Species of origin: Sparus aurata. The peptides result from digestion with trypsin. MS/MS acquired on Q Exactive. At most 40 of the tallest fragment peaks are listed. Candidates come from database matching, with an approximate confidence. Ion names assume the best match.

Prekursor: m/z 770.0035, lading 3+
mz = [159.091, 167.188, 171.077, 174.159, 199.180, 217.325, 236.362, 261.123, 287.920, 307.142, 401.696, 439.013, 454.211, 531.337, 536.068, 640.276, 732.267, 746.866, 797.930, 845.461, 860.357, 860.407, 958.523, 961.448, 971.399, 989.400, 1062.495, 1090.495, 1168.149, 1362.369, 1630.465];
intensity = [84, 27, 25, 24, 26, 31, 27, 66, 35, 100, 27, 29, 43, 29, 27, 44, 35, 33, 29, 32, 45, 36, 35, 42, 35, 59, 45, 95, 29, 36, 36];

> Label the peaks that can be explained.
307.142 y2 | 454.211 y3 | 640.276 y5 | 860.357 y7 | 989.400 y8 | 261.123 b2 | 860.407 b7 | 961.448 b8 | 1090.495 b9 | 971.399 y8-H2O | 1062.495 a9 | 159.091 imm(W)

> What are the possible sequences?
(ac)-AFAGRWETETQEGYDAFC(cam)K
Confidence: almost certain, 99%

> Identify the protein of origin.
Fatty acid-binding protein, liver-type (FABP6, A0A0E3EKN4), residues 2 to 20.

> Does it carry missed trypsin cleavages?
Total missed: 1 (after R5).